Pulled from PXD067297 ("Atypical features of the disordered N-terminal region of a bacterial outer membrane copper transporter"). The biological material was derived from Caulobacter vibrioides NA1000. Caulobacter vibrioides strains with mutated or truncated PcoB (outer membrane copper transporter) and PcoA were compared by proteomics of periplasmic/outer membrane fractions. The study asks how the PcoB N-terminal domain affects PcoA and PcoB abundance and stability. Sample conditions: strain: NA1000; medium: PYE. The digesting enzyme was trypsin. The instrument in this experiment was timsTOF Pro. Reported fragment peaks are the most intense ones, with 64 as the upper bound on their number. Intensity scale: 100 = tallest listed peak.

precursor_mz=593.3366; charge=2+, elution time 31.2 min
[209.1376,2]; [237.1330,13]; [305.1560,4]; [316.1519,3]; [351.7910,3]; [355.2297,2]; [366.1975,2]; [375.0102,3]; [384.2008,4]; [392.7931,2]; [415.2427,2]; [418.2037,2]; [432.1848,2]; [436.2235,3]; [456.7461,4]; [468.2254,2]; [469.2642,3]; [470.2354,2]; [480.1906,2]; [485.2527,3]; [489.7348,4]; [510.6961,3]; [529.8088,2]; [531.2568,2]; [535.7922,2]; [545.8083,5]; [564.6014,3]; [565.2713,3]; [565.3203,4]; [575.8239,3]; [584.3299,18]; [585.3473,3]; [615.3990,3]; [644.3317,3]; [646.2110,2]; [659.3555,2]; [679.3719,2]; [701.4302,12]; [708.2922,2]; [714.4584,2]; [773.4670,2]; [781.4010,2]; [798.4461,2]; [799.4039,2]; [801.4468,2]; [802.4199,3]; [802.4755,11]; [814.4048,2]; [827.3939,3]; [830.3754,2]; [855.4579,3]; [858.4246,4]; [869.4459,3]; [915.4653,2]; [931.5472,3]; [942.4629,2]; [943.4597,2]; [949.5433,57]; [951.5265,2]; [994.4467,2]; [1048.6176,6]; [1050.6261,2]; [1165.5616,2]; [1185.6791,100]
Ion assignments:
209.1376 → a2+
237.1330 → b2+
366.1975 → b3-H2O+
384.2008 → b3+
456.7461 → b8++
485.2527 → b4+
584.3299 → p-H2O++
701.4302 → y6+
781.4010 → b7-H2O+
799.4039 → b7+
802.4755 → y7+
931.5472 → y8-H2O+
949.5433 → y8+
1048.6176 → y9+
Top candidate: HVFTSNLLVR - 0.90
Bond coverage: 6 of 9 | Taxon: Caulobacter vibrioides | Order taken from the database: S5-L7, V9-R10